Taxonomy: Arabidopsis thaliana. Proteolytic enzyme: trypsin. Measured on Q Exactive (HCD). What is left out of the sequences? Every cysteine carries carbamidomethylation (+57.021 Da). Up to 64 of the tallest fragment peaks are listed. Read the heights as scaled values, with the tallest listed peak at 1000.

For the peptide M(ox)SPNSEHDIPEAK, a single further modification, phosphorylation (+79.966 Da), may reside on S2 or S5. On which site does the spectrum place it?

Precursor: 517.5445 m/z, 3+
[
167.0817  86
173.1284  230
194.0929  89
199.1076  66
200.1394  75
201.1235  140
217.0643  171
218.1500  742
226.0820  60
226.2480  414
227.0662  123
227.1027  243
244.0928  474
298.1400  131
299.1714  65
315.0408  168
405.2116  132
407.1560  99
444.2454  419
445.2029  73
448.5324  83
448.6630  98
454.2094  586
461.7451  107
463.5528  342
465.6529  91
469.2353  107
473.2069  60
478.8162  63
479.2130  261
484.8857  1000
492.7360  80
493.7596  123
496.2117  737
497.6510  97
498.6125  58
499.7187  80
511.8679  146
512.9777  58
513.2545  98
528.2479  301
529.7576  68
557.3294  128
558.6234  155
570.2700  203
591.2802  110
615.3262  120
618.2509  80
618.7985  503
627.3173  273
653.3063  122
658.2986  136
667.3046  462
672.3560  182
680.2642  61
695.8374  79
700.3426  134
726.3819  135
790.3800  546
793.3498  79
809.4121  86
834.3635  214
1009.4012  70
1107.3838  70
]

The site is S2, and the peptide is written M(ox)S(ph)PNSEHDIPEAK. Ion(s) b2 at 315.0408, y10(2+) at 570.2700 and y11(2+) at 618.7985: match for S2, no match for S5.

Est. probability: 99%
Peaks accounted for: 218.15: y2; 444.25: y4; 557.33: y5; 672.36: y6; 809.41: y7; 405.21: y7(2+); 570.27: y10(2+); 618.80: y11(2+); 315.04: b2; 497.65: b8(2+); 1107.38: b9; 200.14: y2-H2O; 201.12: y2-NH3; 653.31: y12-H3PO4(2+); 217.06: b2-H3PO4; 448.66: b8-H3PO4(2+); 1009.40: b9-H3PO4; 618.25: b11-H3PO4(2+); 484.89: prec-H3PO4(3+); 496.21: prec-CH4SO(3+); 511.87: prec-NH3(3+); 298.14: int. PEA; 680.26: int. PNSEHD
Apparently also in the isolation window: DQYVYM(ox)AK, charge 2, m/z 517.24; its peaks: 244.09: b2; 407.16: b3; 528.25: y4; 627.32: y5; 790.38: y6